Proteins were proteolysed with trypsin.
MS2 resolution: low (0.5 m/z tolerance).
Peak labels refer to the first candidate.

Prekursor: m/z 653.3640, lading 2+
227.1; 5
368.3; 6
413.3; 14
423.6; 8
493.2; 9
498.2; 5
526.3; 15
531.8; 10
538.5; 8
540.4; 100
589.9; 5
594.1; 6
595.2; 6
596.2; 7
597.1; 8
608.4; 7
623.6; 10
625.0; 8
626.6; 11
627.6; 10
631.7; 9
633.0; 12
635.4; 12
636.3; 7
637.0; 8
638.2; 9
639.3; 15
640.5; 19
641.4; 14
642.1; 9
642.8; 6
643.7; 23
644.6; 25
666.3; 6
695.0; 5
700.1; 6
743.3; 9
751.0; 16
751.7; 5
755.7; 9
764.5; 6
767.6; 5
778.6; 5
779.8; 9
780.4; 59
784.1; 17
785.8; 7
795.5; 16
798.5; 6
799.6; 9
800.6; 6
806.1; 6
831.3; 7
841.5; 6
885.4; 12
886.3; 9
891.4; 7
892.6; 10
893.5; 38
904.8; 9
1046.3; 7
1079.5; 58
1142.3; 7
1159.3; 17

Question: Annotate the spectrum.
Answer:
538.5,y_4
666.3,y_5
780.4,y_6
893.5,y_7
1079.5,y_8
540.4,y_8++
597.1,y_9++
227.1,b_2
413.3,b_3
526.3,b_4
640.5,b_5
644.6,prec-H2O++

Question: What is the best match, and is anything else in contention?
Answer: {"LLWLNQDYIK": 0.99}

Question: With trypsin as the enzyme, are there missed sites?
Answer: Count: 0.

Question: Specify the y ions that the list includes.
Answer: y4, y5, y6, y7, y8 and y9.